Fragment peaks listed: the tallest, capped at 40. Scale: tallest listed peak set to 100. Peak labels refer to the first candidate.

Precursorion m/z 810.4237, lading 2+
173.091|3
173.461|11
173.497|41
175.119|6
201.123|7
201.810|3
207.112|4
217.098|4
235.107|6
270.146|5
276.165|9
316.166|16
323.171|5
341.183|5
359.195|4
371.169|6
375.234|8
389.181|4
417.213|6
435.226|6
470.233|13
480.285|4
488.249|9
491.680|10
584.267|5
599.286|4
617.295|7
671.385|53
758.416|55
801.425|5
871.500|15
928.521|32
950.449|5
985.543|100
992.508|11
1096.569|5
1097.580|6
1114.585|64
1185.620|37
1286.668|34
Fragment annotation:
- y_10+, 985.54
- y_11+, 1114.59
- y_7+, 758.42
- y_6+, 671.39
- y_12+, 1185.62
- y_13+, 1286.67
- y_9+, 928.52
- b_3-H2O+, 316.17
- y_8+, 871.50
- b_5-H2O+, 488.25
- y_2+, 276.17
- y_3+, 375.23
- b_6-H2O+, 617.30
- int(VT), 201.12
- b_4-H2O+, 417.21
- y_11-H2O+ isotope, 1097.58
- y_1+, 175.12
- b_2+, 235.11
- b_4+, 435.23
- p-H2O++, 801.43
- y_11-H2O+, 1096.57
- a_2+, 207.11
- b_2-H2O+, 217.10
- int(SVTA), 359.20
- int(TA), 173.09
Possible identities:
* FSVTAEGGLSPAQVTR	99%
PTMs: none
Formula: C70H114N20O24
Monoisotopic mass: 1618.8315 Da
Matched intensity: 79%
Measured neutral mass: 1618.833 Da

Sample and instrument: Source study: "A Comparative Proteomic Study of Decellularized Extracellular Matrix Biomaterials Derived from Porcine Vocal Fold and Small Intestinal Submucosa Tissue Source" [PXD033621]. The sample is from Sus scrofa. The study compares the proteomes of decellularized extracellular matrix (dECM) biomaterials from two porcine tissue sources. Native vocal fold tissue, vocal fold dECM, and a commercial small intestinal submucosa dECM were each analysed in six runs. Sample conditions: material: vocal fold; treatment: decellularized. Protease used: trypsin. Note that the instrument was Orbitrap Fusion.